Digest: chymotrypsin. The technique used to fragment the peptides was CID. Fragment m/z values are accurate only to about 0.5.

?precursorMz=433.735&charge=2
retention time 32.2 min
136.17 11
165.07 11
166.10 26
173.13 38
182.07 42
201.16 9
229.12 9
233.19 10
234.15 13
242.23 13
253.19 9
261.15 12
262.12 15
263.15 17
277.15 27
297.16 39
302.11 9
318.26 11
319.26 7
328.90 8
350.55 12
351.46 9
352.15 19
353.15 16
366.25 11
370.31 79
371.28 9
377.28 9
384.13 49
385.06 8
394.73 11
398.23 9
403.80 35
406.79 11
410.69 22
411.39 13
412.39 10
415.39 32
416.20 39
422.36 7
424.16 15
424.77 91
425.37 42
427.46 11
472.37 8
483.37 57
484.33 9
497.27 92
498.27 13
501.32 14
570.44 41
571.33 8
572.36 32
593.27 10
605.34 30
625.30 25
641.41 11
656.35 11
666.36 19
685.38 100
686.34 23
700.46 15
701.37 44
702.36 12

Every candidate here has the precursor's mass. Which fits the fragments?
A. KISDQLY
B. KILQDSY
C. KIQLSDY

Final answer: C, KIQLSDY. Counting the matched b and y ions gives 6 for A, 6 for B and 10 for C.

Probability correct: 0.99
Peak labels: 136.17 immonium Y | 182.07 y1 | 242.23 b2 | 297.16 y2 | 370.31 b3 | 371.28 b3 M+1 | 384.13 y3 | 385.06 y3 M+1 | 424.77 parent-H2O(2+) | 483.37 b4 | 484.33 b4 M+1 | 497.27 y4 | 498.27 y4 M+1 | 570.44 b5 | 571.33 b5 M+1 | 625.30 y5 | 685.38 b6 | 686.34 b6 M+1